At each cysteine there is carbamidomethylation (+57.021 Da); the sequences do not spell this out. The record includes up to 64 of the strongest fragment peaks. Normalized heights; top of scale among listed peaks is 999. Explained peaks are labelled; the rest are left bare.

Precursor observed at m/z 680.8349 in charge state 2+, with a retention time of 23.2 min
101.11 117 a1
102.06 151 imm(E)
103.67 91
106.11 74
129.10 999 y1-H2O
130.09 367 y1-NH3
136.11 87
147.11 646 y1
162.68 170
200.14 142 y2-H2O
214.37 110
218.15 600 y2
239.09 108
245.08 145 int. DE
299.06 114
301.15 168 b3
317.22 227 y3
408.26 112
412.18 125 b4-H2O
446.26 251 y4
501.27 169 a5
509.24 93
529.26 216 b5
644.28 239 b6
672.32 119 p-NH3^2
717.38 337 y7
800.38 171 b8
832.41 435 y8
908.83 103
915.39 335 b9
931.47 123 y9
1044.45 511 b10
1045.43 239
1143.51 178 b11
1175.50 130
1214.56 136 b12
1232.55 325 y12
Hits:
- KGDEVDGVDEVAK	firm
Molecular formula: C56H93N15O24
Intensity explained: 83%
Bond coverage: 10 of 12
Species: Homo sapiens
Order not shown by the fragments: G2-D3, G7-V8

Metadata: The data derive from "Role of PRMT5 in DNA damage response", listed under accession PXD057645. Organism(s): Homo sapiens. Experimental condition: treatment: untreated. Protease for the digest: trypsin. Measured on Orbitrap Exploris 240 (HCD).